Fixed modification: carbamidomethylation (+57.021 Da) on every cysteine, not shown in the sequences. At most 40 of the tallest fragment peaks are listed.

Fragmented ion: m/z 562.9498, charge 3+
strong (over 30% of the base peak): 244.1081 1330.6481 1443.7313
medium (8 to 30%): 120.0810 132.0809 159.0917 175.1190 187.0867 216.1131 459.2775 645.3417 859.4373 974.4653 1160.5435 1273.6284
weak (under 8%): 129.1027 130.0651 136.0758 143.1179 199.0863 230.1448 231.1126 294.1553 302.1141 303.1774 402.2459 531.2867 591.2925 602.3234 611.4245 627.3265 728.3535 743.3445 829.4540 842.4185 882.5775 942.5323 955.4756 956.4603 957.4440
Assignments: 175.1190: y1; 459.2775: y3; 230.1448: y3²⁺; 645.3417: y5; 859.4373: y7; 974.4653: y8; 1160.5435: y9; 1273.6284: y10; 1330.6481: y11; 1443.7313: y12; 244.1081: b2; 627.3265: y5-H2O; 743.3445: y6-NH3; 842.4185: y7-NH3; 956.4603: y8-H2O; 957.4440: y8-NH3; 216.1131: a2; 302.1141: int WD; 159.0917: Imm-W
Putative peptide: GWLGLWDVDADQRR (confident, 99%)
Modified residues: none
Elemental formula: C75H111N23O22
Calculated monoisotopic mass: 1685.8274 Da
Mass error: +0.1 ppm
Matched intensity: 75%
Backbone bonds with an ion: 9 of 13
Source protein: Eukaryotic translation initiation factor 3 subunit M (v1g192238, A7SPX9)
Residues: 151-164
Species: Nematostella vectensis
Precursor neutral mass: 1685.828 Da
Residues the ladder does not order: G1-W2, V8-D9, A10-D11, Q12-R13

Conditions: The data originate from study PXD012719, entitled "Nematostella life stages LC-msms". organism=Nematostella vectensis. The study compares proteomes, especially toxin abundances, across life stages of the sea anemone Nematostella vectensis. Unfertilized eggs (4 replicates) were re-run separately from other stages to avoid carry-over of abundant adult toxins, and one adult female sample was re-run for comparability with the earlier dataset. Protein cleavage by trypsin. Instrument used: Q Exactive. Processing: isotope clusters collapsed and converted to charge 1; other peaks left as measured.